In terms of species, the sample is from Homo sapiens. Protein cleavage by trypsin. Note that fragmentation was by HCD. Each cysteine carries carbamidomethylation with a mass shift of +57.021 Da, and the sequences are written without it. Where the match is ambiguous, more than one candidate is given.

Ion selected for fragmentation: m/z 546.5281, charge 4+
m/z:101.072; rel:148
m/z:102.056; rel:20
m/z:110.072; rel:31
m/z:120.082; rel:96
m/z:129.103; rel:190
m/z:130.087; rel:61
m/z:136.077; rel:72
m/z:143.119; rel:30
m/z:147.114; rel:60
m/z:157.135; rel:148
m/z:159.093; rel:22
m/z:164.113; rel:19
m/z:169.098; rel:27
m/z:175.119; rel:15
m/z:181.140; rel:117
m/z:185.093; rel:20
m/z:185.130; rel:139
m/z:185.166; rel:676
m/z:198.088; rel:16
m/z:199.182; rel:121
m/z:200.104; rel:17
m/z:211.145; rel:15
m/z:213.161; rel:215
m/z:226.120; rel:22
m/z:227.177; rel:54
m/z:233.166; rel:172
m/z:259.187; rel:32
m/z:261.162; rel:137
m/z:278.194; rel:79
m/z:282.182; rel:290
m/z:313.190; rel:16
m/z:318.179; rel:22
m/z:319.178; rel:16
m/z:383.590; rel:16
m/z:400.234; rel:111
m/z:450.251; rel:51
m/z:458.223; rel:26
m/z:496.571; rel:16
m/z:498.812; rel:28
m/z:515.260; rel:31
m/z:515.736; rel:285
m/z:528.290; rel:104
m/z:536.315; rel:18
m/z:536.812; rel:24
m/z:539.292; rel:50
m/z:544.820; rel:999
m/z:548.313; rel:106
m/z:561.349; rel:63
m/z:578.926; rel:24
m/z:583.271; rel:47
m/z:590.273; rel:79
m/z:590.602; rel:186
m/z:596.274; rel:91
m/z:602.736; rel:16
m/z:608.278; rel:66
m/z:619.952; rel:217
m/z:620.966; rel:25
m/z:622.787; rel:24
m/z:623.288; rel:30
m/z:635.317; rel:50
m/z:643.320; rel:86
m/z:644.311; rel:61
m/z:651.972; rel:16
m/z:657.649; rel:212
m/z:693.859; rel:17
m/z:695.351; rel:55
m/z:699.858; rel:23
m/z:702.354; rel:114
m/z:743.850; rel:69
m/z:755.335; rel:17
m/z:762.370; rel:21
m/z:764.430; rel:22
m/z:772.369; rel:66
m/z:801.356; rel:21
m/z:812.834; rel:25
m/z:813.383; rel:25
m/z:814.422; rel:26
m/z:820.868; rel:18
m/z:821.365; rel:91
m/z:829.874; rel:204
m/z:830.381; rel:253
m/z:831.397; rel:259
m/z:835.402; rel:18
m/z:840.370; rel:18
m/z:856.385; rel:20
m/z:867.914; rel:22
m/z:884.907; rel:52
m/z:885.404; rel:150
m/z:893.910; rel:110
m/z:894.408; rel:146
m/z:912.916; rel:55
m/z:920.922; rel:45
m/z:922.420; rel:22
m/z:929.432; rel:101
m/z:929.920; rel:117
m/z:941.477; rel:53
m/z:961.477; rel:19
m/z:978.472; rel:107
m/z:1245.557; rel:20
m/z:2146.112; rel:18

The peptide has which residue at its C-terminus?
K = lysine.

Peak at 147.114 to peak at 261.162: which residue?
Delta = 114.048; match: asparagine (N) (residue mass 114.043).

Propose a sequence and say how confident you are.
VILAQGDNKVDDRDYYGNK (very strong, 99%)

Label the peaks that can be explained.
y1	147.114
y2	261.162
y3	318.179
y5	644.311
y7++	458.223
y8++	515.736
y10++	622.787
y12++	743.850
y13++	801.356
y14++	829.874
y15++	893.910
y15+++	596.274
y16++	929.432
y16+++	619.952
y17+++	657.649
y18+++	695.351
b2	213.161
y1-H2O	129.103
y1-NH3	130.087
y14-H2O++	820.868
y14-NH3++	821.365
y15-H2O++	884.907
y15-NH3++	885.404
y16-NH3++	920.922
a2	185.166
internal LAQ	313.190
immonium Q	101.072
immonium Y	136.077
y10++ M+1	623.288
y14++ M+1	830.381
y15++ M+1	894.408

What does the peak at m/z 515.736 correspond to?
m/z 515.736 is identified as y8++, representing the last 8 residues (DRDYYGNK), charge 2+.

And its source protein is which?
DNA-directed RNA polymerase III subunit RPC2 (POLR3B, Q9NW08), residues 342 to 360.